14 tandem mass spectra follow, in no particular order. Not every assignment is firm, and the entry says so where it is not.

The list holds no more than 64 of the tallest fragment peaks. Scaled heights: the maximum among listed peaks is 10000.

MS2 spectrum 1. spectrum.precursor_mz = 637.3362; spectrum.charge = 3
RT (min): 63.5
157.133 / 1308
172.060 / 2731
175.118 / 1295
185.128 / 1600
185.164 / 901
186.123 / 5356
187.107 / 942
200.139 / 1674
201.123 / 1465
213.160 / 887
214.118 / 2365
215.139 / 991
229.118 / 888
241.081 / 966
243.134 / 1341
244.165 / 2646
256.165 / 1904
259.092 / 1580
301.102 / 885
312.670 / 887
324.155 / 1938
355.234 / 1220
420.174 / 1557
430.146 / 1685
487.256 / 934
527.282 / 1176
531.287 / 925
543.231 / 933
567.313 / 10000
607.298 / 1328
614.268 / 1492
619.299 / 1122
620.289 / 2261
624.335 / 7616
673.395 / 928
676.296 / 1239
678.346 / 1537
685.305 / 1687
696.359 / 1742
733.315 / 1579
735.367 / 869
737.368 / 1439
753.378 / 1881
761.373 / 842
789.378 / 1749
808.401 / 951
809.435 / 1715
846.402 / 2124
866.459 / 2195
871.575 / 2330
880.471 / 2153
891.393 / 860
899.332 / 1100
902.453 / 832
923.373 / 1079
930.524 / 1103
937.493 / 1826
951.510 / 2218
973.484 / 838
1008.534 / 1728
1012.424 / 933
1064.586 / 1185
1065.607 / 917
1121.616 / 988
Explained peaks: nothing assigned
First choice: no reliable match

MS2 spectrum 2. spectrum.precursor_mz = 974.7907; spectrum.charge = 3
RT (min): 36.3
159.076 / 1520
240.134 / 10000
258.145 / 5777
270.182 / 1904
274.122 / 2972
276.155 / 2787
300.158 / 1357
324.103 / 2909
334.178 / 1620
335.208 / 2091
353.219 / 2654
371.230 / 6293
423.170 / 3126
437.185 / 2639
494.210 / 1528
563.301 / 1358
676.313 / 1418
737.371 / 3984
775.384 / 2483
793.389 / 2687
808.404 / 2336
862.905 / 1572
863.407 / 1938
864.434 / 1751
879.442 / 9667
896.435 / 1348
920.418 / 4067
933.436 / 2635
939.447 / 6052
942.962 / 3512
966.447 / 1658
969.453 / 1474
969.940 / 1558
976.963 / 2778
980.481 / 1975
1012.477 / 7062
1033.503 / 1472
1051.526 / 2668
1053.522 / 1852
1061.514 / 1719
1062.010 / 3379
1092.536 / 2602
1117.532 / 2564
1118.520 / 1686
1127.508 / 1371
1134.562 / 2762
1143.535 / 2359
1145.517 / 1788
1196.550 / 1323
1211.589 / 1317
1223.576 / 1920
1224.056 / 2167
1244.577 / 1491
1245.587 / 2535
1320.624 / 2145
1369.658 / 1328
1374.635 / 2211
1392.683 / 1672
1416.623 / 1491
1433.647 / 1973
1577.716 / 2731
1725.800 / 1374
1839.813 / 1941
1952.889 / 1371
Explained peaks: [(276.16, "y2"), (563.30, "y5"), (737.37, "y7"), (808.40, "y8"), (1196.55, "y21++"), (258.15, "b2"), (371.23, "b3"), (793.39, "b6"), (864.43, "b7"), (1092.54, "b9"), (1224.06, "b21++"), (240.13, "b2-H2O"), (353.22, "b3-H2O"), (676.31, "b5-H2O"), (775.38, "b6-H2O"), (300.16, "int ALD"), (334.18, "int YVA"), (423.17, "int C(cam)YV"), (437.19, "int LC(cam)Y"), (494.21, "int C(cam)YVA")]
First choice: EKLC(cam)YVALDFEQEMAM(cam)VASSSSLEK
Confidence: 0.40
Not ruled out: EKLC(cam)YVALDFEQEM(cam)AMVASSSSLEK (0.20); EKLC(cam)YVALDFE(cam)QEMAMVASSSSLEK (0.05); EKLC(cam)YVALDFEQE(cam)MAMVASSSSLEK (0.05)

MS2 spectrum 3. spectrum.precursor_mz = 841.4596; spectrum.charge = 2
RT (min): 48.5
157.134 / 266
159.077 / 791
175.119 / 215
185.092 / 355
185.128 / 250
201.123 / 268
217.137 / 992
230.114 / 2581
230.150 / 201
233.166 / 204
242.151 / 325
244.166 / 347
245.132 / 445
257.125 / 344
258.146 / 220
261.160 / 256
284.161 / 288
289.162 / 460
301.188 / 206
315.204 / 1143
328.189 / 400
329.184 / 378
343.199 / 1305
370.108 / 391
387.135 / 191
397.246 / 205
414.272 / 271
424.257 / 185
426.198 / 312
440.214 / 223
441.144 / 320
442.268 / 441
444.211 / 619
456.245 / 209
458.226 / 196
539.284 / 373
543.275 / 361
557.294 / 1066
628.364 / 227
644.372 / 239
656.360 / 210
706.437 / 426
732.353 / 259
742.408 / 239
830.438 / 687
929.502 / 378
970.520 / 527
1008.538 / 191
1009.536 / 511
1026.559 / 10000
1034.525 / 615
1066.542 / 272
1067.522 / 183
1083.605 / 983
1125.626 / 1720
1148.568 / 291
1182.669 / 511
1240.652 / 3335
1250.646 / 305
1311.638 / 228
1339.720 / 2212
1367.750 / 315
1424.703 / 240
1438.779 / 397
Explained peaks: [(175.12, "y1"), (644.37, "y5"), (830.44, "y7"), (929.50, "y8"), (1026.56, "y9"), (1125.63, "y10"), (1240.65, "y11"), (1339.72, "y12"), (159.08, "b2"), (230.11, "b3"), (343.20, "b4"), (442.27, "b5"), (557.29, "b6"), (656.36, "b7"), (1009.54, "y9-NH3"), (424.26, "b5-H2O"), (539.28, "b6-H2O"), (315.20, "a4"), (414.27, "a5"), (628.36, "a7"), (157.13, "int AI-CO"), (185.13, "int AI"), (242.15, "int GAI"), (328.19, "int IVD")]
First choice: TGAIVDVPVGEE(cam)LLGR
Confidence: 0.40

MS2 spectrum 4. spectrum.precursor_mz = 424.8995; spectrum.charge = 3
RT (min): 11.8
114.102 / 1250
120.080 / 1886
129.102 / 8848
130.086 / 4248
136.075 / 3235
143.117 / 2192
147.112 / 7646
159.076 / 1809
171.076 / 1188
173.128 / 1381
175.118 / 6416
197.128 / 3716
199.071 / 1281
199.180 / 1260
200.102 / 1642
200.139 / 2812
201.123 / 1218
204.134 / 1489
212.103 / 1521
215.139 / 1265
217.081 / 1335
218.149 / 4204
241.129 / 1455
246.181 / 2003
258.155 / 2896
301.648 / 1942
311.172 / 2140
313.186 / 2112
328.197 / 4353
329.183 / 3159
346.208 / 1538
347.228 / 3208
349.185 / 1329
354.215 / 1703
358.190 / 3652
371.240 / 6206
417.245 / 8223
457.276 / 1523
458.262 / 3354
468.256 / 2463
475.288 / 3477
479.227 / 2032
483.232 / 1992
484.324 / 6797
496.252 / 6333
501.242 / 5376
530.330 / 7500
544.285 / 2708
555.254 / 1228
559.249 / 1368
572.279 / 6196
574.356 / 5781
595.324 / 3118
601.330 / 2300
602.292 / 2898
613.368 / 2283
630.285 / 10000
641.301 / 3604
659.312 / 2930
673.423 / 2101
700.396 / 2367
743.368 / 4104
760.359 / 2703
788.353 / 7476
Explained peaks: [(147.11, "y1"), (218.15, "y2"), (346.21, "y3"), (417.25, "y4"), (530.33, "y5"), (601.33, "y10++"), (159.08, "b2"), (501.24, "b4"), (630.29, "b5"), (743.37, "b6"), (129.10, "y1-H2O"), (130.09, "y1-NH3"), (200.14, "y2-H2O"), (201.12, "y2-NH3"), (328.20, "y3-H2O"), (329.18, "y3-NH3"), (483.23, "b4-H2O"), (602.29, "a5"), (313.19, "int LAQ"), (559.25, "int SRE(cam)E")]
First choice: ASRE(cam)EILAQAK
Confidence: 0.25
Not ruled out: (cam)-ASREEILAQAK (0.15)

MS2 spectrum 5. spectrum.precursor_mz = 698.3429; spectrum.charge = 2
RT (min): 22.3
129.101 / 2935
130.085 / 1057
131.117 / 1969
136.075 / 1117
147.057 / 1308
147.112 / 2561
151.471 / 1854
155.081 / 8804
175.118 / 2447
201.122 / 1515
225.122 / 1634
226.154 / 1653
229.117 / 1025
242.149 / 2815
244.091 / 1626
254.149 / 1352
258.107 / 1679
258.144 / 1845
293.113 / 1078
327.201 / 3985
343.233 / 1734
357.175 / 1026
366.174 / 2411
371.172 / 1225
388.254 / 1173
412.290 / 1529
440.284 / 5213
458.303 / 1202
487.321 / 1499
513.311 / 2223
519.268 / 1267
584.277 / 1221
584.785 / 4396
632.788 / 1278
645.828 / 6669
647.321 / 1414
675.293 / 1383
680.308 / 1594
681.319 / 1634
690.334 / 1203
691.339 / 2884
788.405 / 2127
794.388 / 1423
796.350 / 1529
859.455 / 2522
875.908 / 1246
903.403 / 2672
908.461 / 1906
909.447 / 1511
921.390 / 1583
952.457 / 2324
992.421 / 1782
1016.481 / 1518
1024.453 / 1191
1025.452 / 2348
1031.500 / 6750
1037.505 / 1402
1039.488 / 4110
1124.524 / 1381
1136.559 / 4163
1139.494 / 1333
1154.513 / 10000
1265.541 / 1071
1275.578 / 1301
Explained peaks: [(175.12, "y1"), (519.27, "y4"), (647.32, "y5"), (794.39, "y6"), (952.46, "y8"), (1039.49, "y9"), (1154.51, "y10"), (242.15, "b2"), (357.18, "b3"), (1265.54, "y11-NH3"), (632.79, "y11-H2O++"), (225.12, "b2-NH3")]
First choice: LQDSGTFQC(pam)VAR
Confidence: 0.40

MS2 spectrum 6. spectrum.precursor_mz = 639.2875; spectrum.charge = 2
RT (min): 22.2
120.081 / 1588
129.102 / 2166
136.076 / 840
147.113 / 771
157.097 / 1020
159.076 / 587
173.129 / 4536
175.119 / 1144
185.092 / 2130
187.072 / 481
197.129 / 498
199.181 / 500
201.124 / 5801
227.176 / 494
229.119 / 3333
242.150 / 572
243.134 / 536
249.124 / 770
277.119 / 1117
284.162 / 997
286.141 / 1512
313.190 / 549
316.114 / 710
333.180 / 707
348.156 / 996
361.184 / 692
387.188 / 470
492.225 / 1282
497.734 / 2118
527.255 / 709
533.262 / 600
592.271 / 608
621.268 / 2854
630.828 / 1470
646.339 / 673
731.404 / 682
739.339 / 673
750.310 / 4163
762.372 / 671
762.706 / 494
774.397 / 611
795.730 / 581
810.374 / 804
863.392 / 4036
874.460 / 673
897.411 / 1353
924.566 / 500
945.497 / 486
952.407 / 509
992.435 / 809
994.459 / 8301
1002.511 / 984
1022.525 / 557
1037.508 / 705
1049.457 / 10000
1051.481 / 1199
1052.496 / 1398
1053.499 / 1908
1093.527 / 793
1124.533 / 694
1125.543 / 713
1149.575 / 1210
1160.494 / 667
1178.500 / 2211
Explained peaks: [(175.12, "y1"), (361.18, "y2"), (492.23, "y3"), (621.27, "y4"), (750.31, "y5"), (863.39, "y6"), (992.44, "y7"), (1049.46, "y8"), (1178.50, "y9"), (229.12, "b2"), (286.14, "b3"), (1160.49, "y9-H2O"), (201.12, "a2"), (159.08, "int EG-CO"), (187.07, "int EG"), (243.13, "int EL"), (316.11, "int EGE")]
First choice: VEGELEEME(cam)R
Confidence: 0.70
Not ruled out: VEGELEEM(cam)ER (0.05)

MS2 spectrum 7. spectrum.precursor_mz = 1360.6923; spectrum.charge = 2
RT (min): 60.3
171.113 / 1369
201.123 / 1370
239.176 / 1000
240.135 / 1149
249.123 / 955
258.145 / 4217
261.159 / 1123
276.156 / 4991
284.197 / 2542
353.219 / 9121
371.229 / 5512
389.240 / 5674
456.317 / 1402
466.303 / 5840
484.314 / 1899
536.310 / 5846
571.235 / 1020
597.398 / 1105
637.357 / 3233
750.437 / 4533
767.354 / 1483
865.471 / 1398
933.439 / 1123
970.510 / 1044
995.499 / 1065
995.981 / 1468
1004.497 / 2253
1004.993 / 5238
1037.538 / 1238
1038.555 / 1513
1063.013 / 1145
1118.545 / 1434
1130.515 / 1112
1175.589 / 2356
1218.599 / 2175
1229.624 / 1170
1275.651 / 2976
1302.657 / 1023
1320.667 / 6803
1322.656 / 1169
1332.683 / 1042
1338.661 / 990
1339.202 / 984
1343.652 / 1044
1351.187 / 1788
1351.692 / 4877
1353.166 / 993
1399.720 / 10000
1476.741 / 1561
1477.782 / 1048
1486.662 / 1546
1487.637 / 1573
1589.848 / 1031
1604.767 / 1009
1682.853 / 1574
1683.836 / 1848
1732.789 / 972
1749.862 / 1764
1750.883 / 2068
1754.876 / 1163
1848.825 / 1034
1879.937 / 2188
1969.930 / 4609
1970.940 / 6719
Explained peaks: [(276.16, "y2"), (389.24, "y3"), (536.31, "y4"), (637.36, "y5"), (750.44, "y6"), (865.47, "y7"), (1037.54, "y9"), (1320.67, "y12"), (1589.85, "y14"), (1749.86, "y15"), (1004.50, "y17++"), (1118.55, "y19++"), (1218.60, "y21++"), (171.11, "b2"), (284.20, "b3"), (371.23, "b4"), (484.31, "b5"), (597.40, "b6"), (970.51, "b9"), (1399.72, "b12"), (1682.85, "b15"), (1969.93, "b18"), (258.15, "y2-H2O"), (1302.66, "y12-H2O"), (995.50, "y17-H2O++"), (995.98, "y17-NH3++"), (353.22, "b4-H2O"), (466.30, "b5-H2O"), (456.32, "a5"), (1351.19, "parent-H2O++"), (1351.69, "parent-NH3++"), (201.12, "int IS"), (249.12, "int TF"), (261.16, "int FL"), (571.24, "int PGEATD"), (1004.99, "y17++ isotope"), (1970.94, "b18 isotope")]
First choice: GIISILDEEC(cam)LRPGEATDLTFLEK picked at isotope +1
Confidence: 0.90
PTMs: carbamidomethylation on C10 | Bond coverage: 16 of 23 | Taxon: Homo sapiens

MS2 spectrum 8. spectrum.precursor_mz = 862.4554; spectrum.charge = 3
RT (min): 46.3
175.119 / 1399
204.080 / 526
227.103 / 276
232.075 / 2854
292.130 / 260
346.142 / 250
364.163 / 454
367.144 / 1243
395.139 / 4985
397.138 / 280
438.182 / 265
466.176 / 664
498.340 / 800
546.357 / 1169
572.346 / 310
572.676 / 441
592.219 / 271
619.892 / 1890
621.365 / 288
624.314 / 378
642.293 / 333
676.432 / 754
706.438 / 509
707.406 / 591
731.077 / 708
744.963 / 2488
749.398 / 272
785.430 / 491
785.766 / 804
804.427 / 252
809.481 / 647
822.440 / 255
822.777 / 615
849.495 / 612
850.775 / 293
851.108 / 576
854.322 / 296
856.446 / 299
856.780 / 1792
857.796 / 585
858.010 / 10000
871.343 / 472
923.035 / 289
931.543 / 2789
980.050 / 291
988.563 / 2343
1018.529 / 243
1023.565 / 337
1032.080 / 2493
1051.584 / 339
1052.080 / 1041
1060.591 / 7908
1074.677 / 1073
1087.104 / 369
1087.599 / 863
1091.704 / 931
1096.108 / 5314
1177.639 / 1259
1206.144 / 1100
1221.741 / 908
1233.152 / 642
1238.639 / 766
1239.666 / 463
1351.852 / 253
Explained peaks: [(175.12, "y1"), (498.34, "y4"), (1091.70, "y10"), (546.36, "y10++"), (619.89, "y11++"), (1351.85, "y12"), (676.43, "y12++"), (744.96, "y13++"), (809.48, "y14++"), (858.01, "y15++"), (931.54, "y16++"), (988.56, "y17++"), (1032.08, "y18++"), (1060.59, "y19++"), (1096.11, "y20++"), (731.08, "y20+++"), (1177.64, "y21++"), (785.43, "y21+++"), (232.08, "b2"), (395.14, "b3"), (466.18, "b4"), (871.34, "b8"), (1074.68, "y10-NH3"), (1221.74, "y11-NH3"), (849.50, "y15-NH3++"), (923.04, "y16-NH3++"), (980.05, "y17-NH3++"), (1023.57, "y18-NH3++"), (1051.58, "y19-H2O++"), (1052.08, "y19-NH3++"), (1087.10, "y20-H2O++"), (1087.60, "y20-NH3++"), (592.22, "b6-H2O"), (854.32, "b8-NH3"), (204.08, "a2"), (367.14, "a3"), (438.18, "a4"), (856.45, "parent-H2O+++"), (856.78, "parent-NH3+++"), (227.10, "int PE"), (292.13, "int GYA"), (364.16, "int PEH"), (624.31, "int PEHIF"), (785.77, "y21+++ isotope")]
First choice: C(pam)GYAGSNFPEHIFPALVGRPIIR
Confidence: 0.75

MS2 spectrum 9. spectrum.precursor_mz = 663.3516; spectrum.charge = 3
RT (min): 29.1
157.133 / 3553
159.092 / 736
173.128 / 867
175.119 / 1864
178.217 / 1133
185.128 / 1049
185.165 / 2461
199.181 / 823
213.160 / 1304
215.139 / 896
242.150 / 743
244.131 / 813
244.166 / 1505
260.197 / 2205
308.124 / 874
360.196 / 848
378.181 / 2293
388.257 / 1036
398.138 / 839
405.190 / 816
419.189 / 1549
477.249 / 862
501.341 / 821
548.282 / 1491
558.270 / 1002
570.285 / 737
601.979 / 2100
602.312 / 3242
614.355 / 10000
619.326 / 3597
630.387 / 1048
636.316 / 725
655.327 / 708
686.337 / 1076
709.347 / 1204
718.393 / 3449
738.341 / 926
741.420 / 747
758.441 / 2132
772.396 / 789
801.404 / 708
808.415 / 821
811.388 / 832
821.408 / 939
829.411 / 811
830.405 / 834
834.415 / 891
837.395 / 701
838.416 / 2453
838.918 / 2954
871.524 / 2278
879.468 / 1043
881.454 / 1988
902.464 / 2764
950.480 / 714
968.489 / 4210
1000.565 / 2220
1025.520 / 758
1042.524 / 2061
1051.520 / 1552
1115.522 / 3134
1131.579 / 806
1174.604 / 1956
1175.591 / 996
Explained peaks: [(260.20, "y2"), (388.26, "y3"), (501.34, "y4"), (630.39, "y5"), (758.44, "y6"), (871.52, "y7"), (1000.57, "y8"), (838.42, "y13++"), (902.46, "y14++"), (601.98, "y14+++"), (185.13, "b2"), (686.34, "b6"), (741.42, "y6-NH3"), (772.40, "y12-NH3++"), (829.41, "y13-H2O++"), (157.13, "a2"), (602.31, "y14+++ isotope"), (838.92, "y13++ isotope")]
First choice: ALKDEEK(carb)MELQEIQLK
Confidence: 0.55
Not ruled out: ALK(carb)DEEKMELQEIQLK (0.10)

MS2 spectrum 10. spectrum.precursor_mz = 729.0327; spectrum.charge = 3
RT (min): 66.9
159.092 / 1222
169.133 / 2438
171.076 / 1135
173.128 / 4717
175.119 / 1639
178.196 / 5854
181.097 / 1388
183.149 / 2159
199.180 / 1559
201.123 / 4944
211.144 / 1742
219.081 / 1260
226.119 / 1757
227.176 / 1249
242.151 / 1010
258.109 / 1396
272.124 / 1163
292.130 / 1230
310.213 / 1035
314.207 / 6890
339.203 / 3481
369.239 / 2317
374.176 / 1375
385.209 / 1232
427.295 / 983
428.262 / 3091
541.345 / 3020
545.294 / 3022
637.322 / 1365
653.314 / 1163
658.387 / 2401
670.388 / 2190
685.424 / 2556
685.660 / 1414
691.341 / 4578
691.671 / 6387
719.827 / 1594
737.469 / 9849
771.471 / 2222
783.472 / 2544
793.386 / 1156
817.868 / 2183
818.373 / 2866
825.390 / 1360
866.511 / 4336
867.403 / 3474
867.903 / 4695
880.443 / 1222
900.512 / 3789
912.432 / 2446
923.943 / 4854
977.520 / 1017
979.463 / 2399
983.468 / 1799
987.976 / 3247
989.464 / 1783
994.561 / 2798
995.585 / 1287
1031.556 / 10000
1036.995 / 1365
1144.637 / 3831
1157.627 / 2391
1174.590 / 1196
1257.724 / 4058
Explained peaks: [(175.12, "y1"), (825.39, "y7"), (912.43, "y8"), (983.47, "y9"), (817.87, "y15++"), (867.40, "y16++"), (923.94, "y17++"), (987.98, "y18++"), (211.14, "b2"), (339.20, "b3"), (979.46, "y18-NH3++"), (183.15, "a2"), (818.37, "y15++ isotope"), (867.90, "y16++ isotope")]
First choice: LPQLVDMAAQIASGMAYVER and a sodium ion in place of a proton (+21.982 Da), position not fixed by the fragments
Confidence: 0.40

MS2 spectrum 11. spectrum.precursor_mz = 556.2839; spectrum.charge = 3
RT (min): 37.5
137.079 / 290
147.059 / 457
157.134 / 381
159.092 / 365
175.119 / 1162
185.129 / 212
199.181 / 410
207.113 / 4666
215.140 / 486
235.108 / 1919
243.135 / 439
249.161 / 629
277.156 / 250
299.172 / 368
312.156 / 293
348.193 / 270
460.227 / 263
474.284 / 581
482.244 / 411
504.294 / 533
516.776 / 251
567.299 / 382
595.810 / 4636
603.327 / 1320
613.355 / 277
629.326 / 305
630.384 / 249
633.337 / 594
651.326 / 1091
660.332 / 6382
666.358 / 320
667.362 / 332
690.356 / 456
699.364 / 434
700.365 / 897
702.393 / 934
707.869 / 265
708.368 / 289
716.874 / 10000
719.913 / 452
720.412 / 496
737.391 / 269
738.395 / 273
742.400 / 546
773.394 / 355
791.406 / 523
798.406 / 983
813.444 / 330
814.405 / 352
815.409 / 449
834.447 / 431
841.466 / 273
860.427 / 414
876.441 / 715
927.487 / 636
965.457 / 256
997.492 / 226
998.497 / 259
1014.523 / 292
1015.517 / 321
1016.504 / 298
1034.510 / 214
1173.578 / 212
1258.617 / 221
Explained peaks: [(175.12, "y1"), (630.38, "y4"), (516.78, "y7++"), (567.30, "y8++"), (595.81, "y9++"), (660.33, "y10++"), (716.87, "y11++"), (798.41, "y12++"), (235.11, "b2"), (348.19, "b3"), (613.36, "y4-NH3"), (742.40, "y5-NH3"), (841.47, "y6-NH3"), (1015.52, "y7-NH3"), (1173.58, "y9-NH3"), (651.33, "y10-H2O++"), (707.87, "y11-H2O++"), (708.37, "y11-NH3++"), (207.11, "a2"), (215.14, "int LE-CO"), (243.14, "int LE"), (249.16, "int YL-CO"), (277.16, "int YL"), (159.09, "W immonium")]
First choice: AYLEGTC(pam)VEWLRR
Confidence: 0.75

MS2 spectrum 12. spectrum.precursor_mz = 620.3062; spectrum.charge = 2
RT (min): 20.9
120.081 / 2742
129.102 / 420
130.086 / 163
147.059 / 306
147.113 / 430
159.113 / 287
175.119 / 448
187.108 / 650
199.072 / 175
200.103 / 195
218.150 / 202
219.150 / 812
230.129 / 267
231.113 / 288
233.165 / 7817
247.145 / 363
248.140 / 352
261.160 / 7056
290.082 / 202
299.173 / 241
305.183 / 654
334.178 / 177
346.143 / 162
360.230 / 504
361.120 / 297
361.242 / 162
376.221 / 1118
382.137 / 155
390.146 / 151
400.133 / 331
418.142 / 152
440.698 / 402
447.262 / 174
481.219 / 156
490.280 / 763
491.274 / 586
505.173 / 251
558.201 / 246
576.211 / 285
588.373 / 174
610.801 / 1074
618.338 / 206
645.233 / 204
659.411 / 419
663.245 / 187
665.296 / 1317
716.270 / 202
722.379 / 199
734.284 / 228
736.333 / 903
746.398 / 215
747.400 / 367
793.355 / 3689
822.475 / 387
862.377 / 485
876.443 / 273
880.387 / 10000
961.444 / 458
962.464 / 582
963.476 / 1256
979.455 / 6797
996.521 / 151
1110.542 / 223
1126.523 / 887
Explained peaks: nothing assigned
First choice: unknown

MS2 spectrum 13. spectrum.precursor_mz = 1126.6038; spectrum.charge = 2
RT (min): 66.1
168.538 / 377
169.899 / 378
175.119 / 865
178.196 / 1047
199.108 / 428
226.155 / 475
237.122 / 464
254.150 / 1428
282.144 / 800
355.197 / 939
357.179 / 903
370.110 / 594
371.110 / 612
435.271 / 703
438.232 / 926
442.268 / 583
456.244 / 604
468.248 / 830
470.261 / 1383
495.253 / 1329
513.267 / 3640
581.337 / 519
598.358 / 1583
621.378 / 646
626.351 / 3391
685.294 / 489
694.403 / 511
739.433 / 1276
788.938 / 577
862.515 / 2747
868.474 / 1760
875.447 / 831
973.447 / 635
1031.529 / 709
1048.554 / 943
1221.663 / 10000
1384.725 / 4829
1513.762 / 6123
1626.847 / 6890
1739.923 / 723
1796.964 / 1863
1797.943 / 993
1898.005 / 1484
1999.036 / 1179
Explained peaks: [(175.12, "y1"), (435.27, "y3"), (621.38, "y5"), (862.52, "y7"), (1221.66, "y10"), (1384.73, "y11"), (1513.76, "y12"), (1626.85, "y13"), (1739.92, "y14"), (1796.96, "y15"), (1898.01, "y16"), (1999.04, "y17"), (1048.55, "y18++"), (254.15, "b2"), (355.20, "b3"), (456.24, "b4"), (513.27, "b5"), (626.35, "b6"), (739.43, "b7"), (868.47, "b8"), (438.23, "b4-H2O"), (495.25, "b5-H2O"), (226.16, "a2"), (598.36, "a6"), (199.11, "int PT"), (357.18, "int DLQ"), (470.26, "int PTTGI")]
First choice: (cam)-VPTTGIIEYPFDLQSVIFR
Confidence: 0.85
PTMs: carbamidomethylation on the N-terminus | Bond coverage: 13 of 18 | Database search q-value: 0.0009 | Taxon: Homo sapiens

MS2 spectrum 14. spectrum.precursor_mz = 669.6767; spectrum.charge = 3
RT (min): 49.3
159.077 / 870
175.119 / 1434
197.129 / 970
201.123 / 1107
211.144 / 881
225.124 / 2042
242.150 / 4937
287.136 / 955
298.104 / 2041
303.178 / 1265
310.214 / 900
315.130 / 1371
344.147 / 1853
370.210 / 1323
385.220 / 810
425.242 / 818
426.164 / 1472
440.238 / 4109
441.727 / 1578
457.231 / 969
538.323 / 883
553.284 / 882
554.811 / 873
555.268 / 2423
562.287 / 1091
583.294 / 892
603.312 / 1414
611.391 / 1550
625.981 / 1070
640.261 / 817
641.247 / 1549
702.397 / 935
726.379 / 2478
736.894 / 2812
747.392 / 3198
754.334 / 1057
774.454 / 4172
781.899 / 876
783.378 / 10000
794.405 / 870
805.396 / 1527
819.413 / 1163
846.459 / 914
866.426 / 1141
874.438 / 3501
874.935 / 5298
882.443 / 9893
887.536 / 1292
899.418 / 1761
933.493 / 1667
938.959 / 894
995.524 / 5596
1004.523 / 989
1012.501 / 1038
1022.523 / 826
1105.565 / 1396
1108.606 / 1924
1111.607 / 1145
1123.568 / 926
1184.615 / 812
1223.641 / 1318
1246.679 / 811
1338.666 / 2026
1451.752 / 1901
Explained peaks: [(175.12, "y1"), (303.18, "y2"), (440.24, "y3"), (555.27, "y4"), (783.38, "y6"), (882.44, "y7"), (441.73, "y7++"), (995.52, "y8"), (1108.61, "y9"), (554.81, "y9++"), (1223.64, "y10"), (1338.67, "y11"), (1451.75, "y12"), (726.38, "y12++"), (819.41, "y13++"), (242.15, "b2"), (370.21, "b3"), (899.42, "b7"), (1012.50, "b8"), (603.31, "y10-H2O++"), (874.44, "y14-H2O++"), (874.94, "y14-NH3++"), (938.96, "y15-NH3++"), (225.12, "b2-NH3"), (287.14, "int QE(cam)-CO"), (315.13, "int QE(cam)"), (344.15, "int LDD"), (457.23, "int LDDL")]
First choice: LQQE(cam)LDDLLVDLDHQR
Confidence: 0.90
PTMs: carbamidomethylation on E4 | Bond coverage: 13 of 15 | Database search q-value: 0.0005 | Taxon: Homo sapiens

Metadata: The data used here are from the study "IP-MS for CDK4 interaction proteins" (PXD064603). Sample: Homo sapiens. Flag immunoprecipitation-mass spectrometry was used to find proteins that interact with CDK4, seeking deubiquitinases that control CDK4 stability. HEK-293T cells were transfected with Flag-tagged CDK4 or an empty Flag vector and the anti-Flag pull-downs were compared. Enzyme: trypsin. Precursors were fragmented using HCD; instrument: Orbitrap Fusion Lumos.